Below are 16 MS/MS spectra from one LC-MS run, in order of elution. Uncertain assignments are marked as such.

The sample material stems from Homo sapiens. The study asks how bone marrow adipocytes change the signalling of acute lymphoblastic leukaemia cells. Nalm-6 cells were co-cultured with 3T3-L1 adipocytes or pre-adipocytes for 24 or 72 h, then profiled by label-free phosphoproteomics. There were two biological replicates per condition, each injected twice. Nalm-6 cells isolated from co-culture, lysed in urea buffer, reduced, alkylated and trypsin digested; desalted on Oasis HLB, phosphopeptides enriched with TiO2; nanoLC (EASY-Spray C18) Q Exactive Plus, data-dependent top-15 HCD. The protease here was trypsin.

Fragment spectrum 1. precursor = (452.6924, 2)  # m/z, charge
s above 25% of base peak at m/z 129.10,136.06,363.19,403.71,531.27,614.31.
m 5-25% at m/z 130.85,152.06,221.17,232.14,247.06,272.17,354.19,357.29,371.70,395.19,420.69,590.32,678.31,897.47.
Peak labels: 232.14 [y2], 403.71 [prec-H3PO4^2], 420.69 [prec-CH4SO^2], 531.27 [y5-H3PO4], 678.31 [y6-H3PO4]
Putative peptide: KM[Oxidation]S[Phospho]VMGR (98%)

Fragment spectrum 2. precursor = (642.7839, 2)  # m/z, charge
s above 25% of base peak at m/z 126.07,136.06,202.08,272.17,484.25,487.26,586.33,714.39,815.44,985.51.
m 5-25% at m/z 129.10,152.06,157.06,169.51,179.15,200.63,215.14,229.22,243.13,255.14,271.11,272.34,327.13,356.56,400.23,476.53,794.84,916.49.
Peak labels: 202.08 [b2], 255.14 [y2-NH3], 271.11 [b3-H3PO4], 272.17 [y2], 400.23 [y3], 487.26 [y4], 586.33 [y5], 714.39 [y6], 815.44 [y7], 916.49 [y8], 985.51 [y9-H3PO4]
Putative peptide: SNS[Phospho]TTQVSQPR (98%)

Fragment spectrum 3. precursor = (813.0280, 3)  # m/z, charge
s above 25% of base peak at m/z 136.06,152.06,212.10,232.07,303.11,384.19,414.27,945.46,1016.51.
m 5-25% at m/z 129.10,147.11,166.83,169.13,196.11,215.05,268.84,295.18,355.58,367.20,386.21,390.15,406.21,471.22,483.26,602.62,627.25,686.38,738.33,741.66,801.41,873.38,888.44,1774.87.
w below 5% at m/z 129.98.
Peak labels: 129.10 [y1-H2O], 147.11 [y1], 232.07 [b2], 303.11 [b3], 384.19 [internal-PSAQ], 390.15 [b4], 414.27 [y4], 627.25 [b7-H2O], 686.38 [y7], 801.41 [y8], 888.44 [y9], 945.46 [y10], 1016.51 [y11]
Putative peptide: AC[Carbamidomethyl]ASPSAQVEGS[Phospho]PVAGSDGSQPAVK (65%); alternatively AC[Carbamidomethyl]ASPS[Phospho]AQVEGSPVAGSDGSQPAVK (15%); alternatively AC[Carbamidomethyl]AS[Phospho]PSAQVEGSPVAGSDGSQPAVK (5%)

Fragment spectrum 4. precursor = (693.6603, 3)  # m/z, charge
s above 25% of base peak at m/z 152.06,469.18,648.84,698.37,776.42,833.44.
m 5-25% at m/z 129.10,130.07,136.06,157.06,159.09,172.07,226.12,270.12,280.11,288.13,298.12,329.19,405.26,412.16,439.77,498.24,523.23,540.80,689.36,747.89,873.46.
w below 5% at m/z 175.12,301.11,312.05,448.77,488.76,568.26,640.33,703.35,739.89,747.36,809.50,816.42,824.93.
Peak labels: 159.09 [W immonium], 172.07 [internal-NG], 175.12 [y1], 288.13 [a2], 298.12 [b2-H2O], 329.19 [y3], 405.26 [y7^2], 412.16 [b3-H2O], 439.77 [y8-H3PO4^2], 469.18 [b4-H2O], 488.76 [y8^2], 540.80 [y10-H3PO4^2], 568.26 [b5-H2O], 648.84 [y12-H3PO4^2], 698.37 [y13-H3PO4^2], 747.36 [y13^2], 747.89 [y14-H3PO4^2], 776.42 [y15-H3PO4^2], 809.50 [y7], 833.44 [y16-H3PO4^2]
Putative peptide: EWNGVVSESDS[Phospho]PVKRPGR (95%)

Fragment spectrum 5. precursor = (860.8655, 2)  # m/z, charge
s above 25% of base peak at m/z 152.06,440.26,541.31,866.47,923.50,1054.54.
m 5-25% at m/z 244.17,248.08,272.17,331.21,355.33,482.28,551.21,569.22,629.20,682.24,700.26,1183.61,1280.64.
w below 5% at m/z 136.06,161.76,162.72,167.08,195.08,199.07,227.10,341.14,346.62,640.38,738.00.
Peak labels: 227.10 [internal-PE], 272.17 [y2], 440.26 [y4], 541.31 [y5], 569.22 [b6-H3PO4], 640.38 [y6], 700.26 [b7-H3PO4], 866.47 [y8], 923.50 [y9], 1054.54 [y10], 1280.64 [y12]
Putative peptide: GSES[Phospho]PEMGPEVTPAPR (90%); alternatively GS[Phospho]ESPEMGPEVTPAPR (5%)

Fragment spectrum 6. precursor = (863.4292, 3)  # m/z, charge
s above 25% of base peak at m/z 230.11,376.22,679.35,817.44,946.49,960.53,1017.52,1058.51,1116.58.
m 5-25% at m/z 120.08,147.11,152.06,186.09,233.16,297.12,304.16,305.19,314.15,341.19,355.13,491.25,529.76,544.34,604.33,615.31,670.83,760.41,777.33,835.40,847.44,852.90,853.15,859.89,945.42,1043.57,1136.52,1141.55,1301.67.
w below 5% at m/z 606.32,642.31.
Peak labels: 147.11 [y1], 186.09 [internal-QG], 230.11 [internal-TQ], 305.19 [y3], 314.15 [internal-QGQ], 341.19 [b3], 376.22 [y4], 491.25 [y5], 529.76 [b10^2], 604.33 [y6], 679.35 [b7-H3PO4], 760.41 [y8], 777.33 [b7], 817.44 [y9], 847.44 [b9-H3PO4], 945.42 [b9], 946.49 [y10], 960.53 [b10-H3PO4], 1017.52 [y11], 1058.51 [b10], 1116.58 [y12], 1141.55 [b11-H2O], 1301.67 [y14]
Putative peptide: SPRPTS[Phospho]APAITQGQVAEGGVLDASAK (55%); alternatively SPRPT[Phospho]SAPAITQGQVAEGGVLDASAK (35%); alternatively S[Phospho]PRPTSAPAITQGQVAEGGVLDASAK (5%)

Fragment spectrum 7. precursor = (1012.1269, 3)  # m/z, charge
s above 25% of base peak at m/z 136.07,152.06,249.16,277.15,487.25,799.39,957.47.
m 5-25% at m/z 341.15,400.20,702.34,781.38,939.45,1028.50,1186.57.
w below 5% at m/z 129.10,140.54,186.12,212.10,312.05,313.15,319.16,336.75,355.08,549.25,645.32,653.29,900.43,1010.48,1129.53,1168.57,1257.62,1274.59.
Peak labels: 129.10 [y1-H2O], 212.10 [internal-PGG], 249.16 [a2], 277.15 [b2], 313.15 [internal-GTPG], 319.16 [y3], 341.15 [internal-PAGD], 400.20 [y9^2], 487.25 [y5], 645.32 [y7], 702.34 [y8], 781.38 [y9-H2O], 799.39 [y9], 900.43 [y10], 939.45 [y11-H2O], 957.47 [y11], 1010.48 [y12-H2O], 1028.50 [y12], 1129.53 [y13], 1168.57 [y14-H2O], 1186.57 [y14], 1257.62 [y15]
Putative peptide: IYISNTFS[Phospho]PSKAEGDSAGTAGTPGGTPAGDK (55%); alternatively IYISNTFSPS[Phospho]KAEGDSAGTAGTPGGTPAGDK (10%); alternatively IYIS[Phospho]NTFSPSKAEGDSAGTAGTPGGTPAGDK (10%); alternatively IYISNTFSPSKAEGDS[Phospho]AGTAGTPGGTPAGDK (10%)

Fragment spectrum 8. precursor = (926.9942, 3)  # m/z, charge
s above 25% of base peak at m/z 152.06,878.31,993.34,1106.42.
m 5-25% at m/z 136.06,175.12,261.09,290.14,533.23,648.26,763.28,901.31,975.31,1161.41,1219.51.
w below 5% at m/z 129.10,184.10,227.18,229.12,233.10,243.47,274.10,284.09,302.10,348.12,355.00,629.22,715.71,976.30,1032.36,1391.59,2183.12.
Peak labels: 175.12 [y1], 227.18 [internal-LL], 229.12 [internal-DL], 233.10 [a2], 261.09 [b2], 274.10 [internal-SEG], 290.14 [y2], 302.10 [internal-ADD], 348.12 [b3], 533.23 [y4], 648.26 [y5], 763.28 [y6], 878.31 [y7], 975.31 [y8-H2O], 976.30 [y8-NH3], 993.34 [y8], 1032.36 [b11-H3PO4], 1106.42 [y9], 1161.41 [b12-H3PO4], 1219.51 [y10]
Putative peptide: MESEGGADDS[Phospho]AEEGDLLDDDDNEDR (90%); alternatively MES[Phospho]EGGADDSAEEGDLLDDDDNEDR (5%)

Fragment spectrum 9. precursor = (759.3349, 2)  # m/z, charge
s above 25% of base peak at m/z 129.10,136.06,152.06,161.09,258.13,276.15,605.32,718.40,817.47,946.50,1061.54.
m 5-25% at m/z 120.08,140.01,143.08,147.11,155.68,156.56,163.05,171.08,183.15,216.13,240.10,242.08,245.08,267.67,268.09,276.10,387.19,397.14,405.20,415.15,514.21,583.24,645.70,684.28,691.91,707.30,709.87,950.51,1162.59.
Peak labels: 129.10 [y1-H2O], 147.11 [y1], 171.08 [b2-H3PO4], 245.08 [internal-DE], 276.15 [y2], 387.19 [y3-H2O], 405.20 [y3], 605.32 [y5], 718.40 [y6], 817.47 [y7], 946.50 [y8], 1061.54 [y9], 1162.59 [y10]
Putative peptide: TS[Phospho]STDEVLSLEEK (70%); alternatively T[Phospho]SSTDEVLSLEEK (25%)

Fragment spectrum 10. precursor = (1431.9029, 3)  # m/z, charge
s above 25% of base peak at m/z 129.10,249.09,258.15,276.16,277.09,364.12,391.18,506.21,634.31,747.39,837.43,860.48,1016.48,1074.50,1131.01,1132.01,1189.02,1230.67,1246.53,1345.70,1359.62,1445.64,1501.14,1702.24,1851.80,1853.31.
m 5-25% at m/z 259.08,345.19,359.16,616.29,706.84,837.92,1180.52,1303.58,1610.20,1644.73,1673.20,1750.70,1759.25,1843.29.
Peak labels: 129.10 [y1-H2O], 249.09 [a2], 258.15 [y2-H2O], 259.08 [b2-H2O], 276.16 [y2], 277.09 [b2], 359.16 [internal-KDD], 364.12 [b3], 391.18 [y3], 506.21 [y4], 616.29 [y5-H2O], 634.31 [y5], 747.39 [y6], 837.43 [y14^2], 860.48 [y7], 1016.48 [y17^2], 1180.52 [y20-NH3^2], 1189.02 [y20^2], 1230.67 [y10], 1246.53 [y21^2], 1345.70 [y11], 1359.62 [y23^2], 1445.64 [y25^2], 1501.14 [y26-H2O^2], 1610.20 [y28^2], 1644.73 [y29-H3PO4^2], 1702.24 [y30-H3PO4^2]
Putative peptide: M[Oxidation]ESEGGADDS[Phospho]AEEGDLLDDDDNEDRGDDQLELIKDDEK (95%)

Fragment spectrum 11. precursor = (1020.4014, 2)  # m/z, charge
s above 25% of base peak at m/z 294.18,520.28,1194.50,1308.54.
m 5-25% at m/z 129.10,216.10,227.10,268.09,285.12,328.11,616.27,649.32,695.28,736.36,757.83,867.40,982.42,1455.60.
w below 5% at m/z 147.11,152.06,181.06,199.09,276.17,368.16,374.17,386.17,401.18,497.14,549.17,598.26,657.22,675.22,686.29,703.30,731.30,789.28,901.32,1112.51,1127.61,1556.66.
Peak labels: 129.10 [y1-H2O], 147.11 [y1], 216.10 [b2], 227.10 [internal-EP], 276.17 [y2-H2O], 285.12 [b3-H3PO4], 294.18 [y2], 328.11 [internal-PDD], 374.17 [internal-PEF], 386.17 [b4-H3PO4], 520.28 [y4], 649.32 [y5], 736.36 [y6], 867.40 [y7], 982.42 [y8], 1194.50 [y10], 1308.54 [y11], 1455.60 [y12], 1556.66 [y13]
Putative peptide: SQS[Phospho]TTFNPDDMSEPEFK (90%); alternatively SQST[Phospho]TFNPDDMSEPEFK (10%)

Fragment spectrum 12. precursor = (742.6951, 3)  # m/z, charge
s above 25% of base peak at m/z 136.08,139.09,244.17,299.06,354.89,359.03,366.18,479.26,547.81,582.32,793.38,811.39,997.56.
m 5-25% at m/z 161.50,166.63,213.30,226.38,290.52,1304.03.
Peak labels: 244.17 [y2], 366.18 [b3], 479.26 [b4], 547.81 [y10^2], 582.32 [y11-H3PO4^2], 793.38 [b8-H2O], 811.39 [b8], 997.56 [y9]
Putative peptide: IDHLSSSAPGS[Phospho]PPDLLESVPK (85%)

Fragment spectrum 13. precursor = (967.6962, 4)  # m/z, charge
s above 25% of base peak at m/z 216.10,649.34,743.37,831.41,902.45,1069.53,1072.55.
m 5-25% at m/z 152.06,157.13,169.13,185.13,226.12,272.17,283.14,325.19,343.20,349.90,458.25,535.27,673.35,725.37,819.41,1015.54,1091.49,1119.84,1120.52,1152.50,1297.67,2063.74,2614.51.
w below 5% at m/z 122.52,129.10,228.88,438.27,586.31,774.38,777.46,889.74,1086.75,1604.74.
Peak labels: 157.13 [a2], 185.13 [b2], 216.10 [internal-SQ], 226.12 [internal-PQ], 272.17 [y2], 283.14 [internal-PQG], 325.19 [b4-H2O], 343.20 [b4], 438.27 [b5-H2O], 458.25 [y3], 586.31 [y4], 649.34 [y12^2], 673.35 [y5], 774.38 [y6], 819.41 [y16^2], 831.41 [y7], 902.45 [y8], 1015.54 [y9], 1072.55 [y10], 1297.67 [y12], 1604.74 [b15]
Putative peptide: ALASIYSPDHSSNNFSSS[Phospho]PSTPVGSPQGLAGTSQWPR (30%); alternatively ALASIYSPDHSSNNFSSSPST[Phospho]PVGSPQGLAGTSQWPR (15%); alternatively ALASIYS[Phospho]PDHSSNNFSSSPSTPVGSPQGLAGTSQWPR (10%); alternatively ALASIYSPDHSSNNFSS[Phospho]SPSTPVGSPQGLAGTSQWPR (10%)

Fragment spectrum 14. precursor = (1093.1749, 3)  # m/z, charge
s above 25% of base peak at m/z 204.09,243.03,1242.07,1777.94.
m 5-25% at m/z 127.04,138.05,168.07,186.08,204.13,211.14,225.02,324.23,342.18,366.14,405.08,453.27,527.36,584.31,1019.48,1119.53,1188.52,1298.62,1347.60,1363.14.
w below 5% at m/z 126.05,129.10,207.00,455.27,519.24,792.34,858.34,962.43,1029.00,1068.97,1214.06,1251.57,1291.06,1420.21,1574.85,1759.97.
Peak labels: 324.23 [internal-PLL], 342.18 [b3], 453.27 [internal-PLLE], 455.27 [b4], 519.24 [y4], 584.31 [b5], 792.34 [y7], 962.43 [y9], 1019.48 [y19-H3PO4^2], 1188.52 [y11], 1242.07 [y24-H3PO4^2], 1291.06 [y24^2], 1298.62 [y25-H3PO4^2], 1347.60 [y25^2], 1363.14 [y26-H3PO4^2]
Putative peptide: MPLLELGGETTPPLSTERS[Phospho]PEAVGSEC[Carbamidomethyl]PSR (65%); alternatively MPLLELGGETTPPLS[Phospho]TERSPEAVGSEC[Carbamidomethyl]PSR (15%); alternatively MPLLELGGETTPPLST[Phospho]ERSPEAVGSEC[Carbamidomethyl]PSR (10%)

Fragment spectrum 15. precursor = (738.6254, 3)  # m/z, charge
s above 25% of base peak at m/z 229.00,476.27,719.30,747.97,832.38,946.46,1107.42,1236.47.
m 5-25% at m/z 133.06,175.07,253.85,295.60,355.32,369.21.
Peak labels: 175.07 [a2], 476.27 [y4], 719.30 [y5], 832.38 [y6], 1107.42 [b10], 1236.47 [y9]
Putative peptide: DSSSQENMVEDC[Carbamidomethyl]LY[Phospho]ETVK (90%)

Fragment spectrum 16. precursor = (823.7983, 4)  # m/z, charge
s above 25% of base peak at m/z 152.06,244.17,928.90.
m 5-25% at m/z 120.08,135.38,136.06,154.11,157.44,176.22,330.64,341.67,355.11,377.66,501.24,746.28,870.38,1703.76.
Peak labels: 120.08 [F immonium], 244.17 [y2], 501.24 [b4], 870.38 [y14^2]
Putative peptide: HSIYS[Phospho]S[Phospho]DEDDEDFEMC[Carbamidomethyl]DHDYDGLLPK (25%); alternatively HSIYSS[Phospho]DEDDEDFEMC[Carbamidomethyl]DHDY[Phospho]DGLLPK (10%); alternatively HSIYS[Phospho]SDEDDEDFEMC[Carbamidomethyl]DHDY[Phospho]DGLLPK (5%)